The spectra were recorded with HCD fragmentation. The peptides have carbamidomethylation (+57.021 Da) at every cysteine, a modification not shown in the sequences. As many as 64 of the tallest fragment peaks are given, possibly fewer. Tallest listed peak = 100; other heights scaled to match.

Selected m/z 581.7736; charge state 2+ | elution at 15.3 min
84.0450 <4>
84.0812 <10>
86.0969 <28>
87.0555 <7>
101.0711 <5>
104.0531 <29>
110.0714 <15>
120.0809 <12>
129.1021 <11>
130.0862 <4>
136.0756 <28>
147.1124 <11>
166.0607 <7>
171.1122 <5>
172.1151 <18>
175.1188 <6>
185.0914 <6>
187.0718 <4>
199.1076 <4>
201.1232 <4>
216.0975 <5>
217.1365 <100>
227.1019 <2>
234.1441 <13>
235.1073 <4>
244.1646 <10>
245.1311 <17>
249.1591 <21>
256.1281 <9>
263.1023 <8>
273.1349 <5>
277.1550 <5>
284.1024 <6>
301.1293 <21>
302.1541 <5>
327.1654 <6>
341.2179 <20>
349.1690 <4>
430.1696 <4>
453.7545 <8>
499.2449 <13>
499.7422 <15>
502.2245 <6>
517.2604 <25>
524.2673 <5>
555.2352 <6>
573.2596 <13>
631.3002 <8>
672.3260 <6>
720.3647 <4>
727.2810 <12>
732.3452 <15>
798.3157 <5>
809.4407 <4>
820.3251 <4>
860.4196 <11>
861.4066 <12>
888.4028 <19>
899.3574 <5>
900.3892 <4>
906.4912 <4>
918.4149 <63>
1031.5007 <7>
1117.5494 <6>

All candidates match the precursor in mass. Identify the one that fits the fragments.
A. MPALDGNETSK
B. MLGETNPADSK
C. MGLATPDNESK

B, peptide MLGETNPADSK.

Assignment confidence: 99%
Matched peaks: a2 (217.1365); y9 (918.4149); imm M (104.0531); imm L/I (86.0969); y5 (517.2604); b2 (245.1311); y7 (732.3452); y2 (234.1441); y5-H2O (499.2449); parent-NH3(2+) (573.2596); y8 (861.4066); y1 (147.1124); y1-H2O (129.1021); imm K-NH3 (84.0812); y6 (631.3002); imm N (87.0555); y10 (1031.5007); TN internal (216.0975); LG internal (171.1122); b3 (302.1541); imm E-H2O (84.0450); y3 (349.1690); y9-H2O (900.3892); y1-NH3 (130.0862); GE internal (187.0718)